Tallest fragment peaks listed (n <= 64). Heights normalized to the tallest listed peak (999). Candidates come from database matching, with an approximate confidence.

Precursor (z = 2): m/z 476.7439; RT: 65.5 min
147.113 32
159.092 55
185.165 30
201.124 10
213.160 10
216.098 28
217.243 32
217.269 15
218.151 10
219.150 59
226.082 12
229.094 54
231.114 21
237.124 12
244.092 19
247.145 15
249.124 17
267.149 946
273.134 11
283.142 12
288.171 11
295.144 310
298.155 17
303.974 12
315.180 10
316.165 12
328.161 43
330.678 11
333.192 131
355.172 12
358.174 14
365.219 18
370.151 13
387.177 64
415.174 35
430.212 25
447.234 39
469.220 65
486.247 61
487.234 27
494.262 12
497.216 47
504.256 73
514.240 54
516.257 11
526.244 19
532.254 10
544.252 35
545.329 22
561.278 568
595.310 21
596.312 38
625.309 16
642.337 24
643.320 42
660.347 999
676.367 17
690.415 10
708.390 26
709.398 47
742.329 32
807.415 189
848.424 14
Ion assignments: 147.113 [y1] | 545.329 [y5] | 676.367 [y6] | 249.124 [a2]
Top candidate: EFMADLVK
Confidence: leaning
Observed mass: 951.473 Da

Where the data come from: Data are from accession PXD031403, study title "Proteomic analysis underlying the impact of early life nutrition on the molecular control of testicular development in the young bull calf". Sampled organism(s): Bos taurus. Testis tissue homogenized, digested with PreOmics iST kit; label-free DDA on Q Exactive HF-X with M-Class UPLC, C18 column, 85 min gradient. Recorded for this sample: material: testes parenchyma. Protein digestion was performed with trypsin. Ion dissociation was performed by HCD.